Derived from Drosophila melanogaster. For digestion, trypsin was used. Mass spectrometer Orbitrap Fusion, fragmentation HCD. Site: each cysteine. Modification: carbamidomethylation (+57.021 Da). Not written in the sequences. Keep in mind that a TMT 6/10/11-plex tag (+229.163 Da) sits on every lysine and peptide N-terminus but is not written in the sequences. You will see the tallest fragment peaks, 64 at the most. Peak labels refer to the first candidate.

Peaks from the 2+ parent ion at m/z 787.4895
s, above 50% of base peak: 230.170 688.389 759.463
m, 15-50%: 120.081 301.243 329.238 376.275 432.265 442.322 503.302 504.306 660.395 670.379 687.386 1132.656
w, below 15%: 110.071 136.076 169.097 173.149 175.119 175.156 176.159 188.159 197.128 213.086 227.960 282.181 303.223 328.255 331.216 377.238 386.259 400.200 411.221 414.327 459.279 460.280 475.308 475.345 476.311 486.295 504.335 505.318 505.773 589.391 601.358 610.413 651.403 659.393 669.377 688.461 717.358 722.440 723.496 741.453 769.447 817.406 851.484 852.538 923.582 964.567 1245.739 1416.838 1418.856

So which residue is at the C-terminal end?
That is lysine (K).

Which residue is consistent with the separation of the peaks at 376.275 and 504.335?
The two peaks differ by 128.060; this matches glutamine (Q), residue mass 128.059.

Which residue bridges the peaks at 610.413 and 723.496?
The gap is 113.083, which matches leucine or isoleucine (L/I), residue mass 113.084.

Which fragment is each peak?
376.275: y1
504.335: y2
651.403: y3
722.440: y4
851.484: y5
964.567: y6
1132.656: y8
1245.739: y9
329.238: b1
442.322: b2
610.413: b4
723.496: b5
852.538: b6
923.582: b7
301.243: a1
414.327: a2
282.181: internal-LPA
411.221: internal-PAIE
120.081: imm. F
230.170: intact tag

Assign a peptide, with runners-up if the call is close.
VLPAIEAFQK
Match probability: 99%
Runners-up: none close

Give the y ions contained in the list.
y1, y2, y3, y4, y5, y6, y8 and y9.

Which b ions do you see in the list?
b1, b2, b4, b5, b6 and b7.

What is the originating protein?
LD10016p (Dmel\CG2004, Q9W3C3), residues 105 to 114.

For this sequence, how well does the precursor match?
theoretical_mz=787.4895; error=0.0 ppm.